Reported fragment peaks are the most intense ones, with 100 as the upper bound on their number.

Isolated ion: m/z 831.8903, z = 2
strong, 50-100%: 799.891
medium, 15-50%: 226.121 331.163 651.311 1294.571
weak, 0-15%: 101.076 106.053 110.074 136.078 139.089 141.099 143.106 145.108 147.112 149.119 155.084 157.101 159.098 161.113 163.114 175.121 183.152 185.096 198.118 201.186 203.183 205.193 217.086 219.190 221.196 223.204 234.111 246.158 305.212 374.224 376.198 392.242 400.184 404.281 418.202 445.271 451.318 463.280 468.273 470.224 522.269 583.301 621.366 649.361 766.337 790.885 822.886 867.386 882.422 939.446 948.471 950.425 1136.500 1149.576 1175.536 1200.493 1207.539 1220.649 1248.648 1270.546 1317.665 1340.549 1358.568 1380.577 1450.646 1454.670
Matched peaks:
175.121	y1 +R
246.158	y2 +A
522.269	y4 +EF
651.311	y5 +E
766.337	y6 +D
867.386	y7 +T
1200.493	y9 +WM[Oxidation]
392.242	b1 +[iTRAQ8plex]-S
463.280	b2 +A
649.361	b3 +W
1270.546	b8
376.198	y3-NH3
950.425	y8-CH4SO
1136.500	y9-CH4SO
1207.539	y10-CH4SO
445.271	b2-H2O
948.471	b6-CH4SO
621.366	a3
799.891	prec-CH4SO++
822.886	prec-H2O++
305.212	intact tag
Top hit: [iTRAQ8plex]-SAWM[Oxidation]TDEEFAR
Estimated confidence: very likely
Modifications: an iTRAQ 8-plex tag on the N-terminus and oxidation on M4 | Theoretical neutral mass: 1661.7662 Da | Precursor error: -0.1 ppm | Explained intensity: 39% | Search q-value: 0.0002

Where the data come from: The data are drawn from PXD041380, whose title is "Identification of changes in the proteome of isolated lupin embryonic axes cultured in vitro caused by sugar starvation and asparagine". Organisms in this study: Lupinus albus and Lupinus mutabilis. For digestion, trypsin was used. MS/MS acquired on Q Exactive.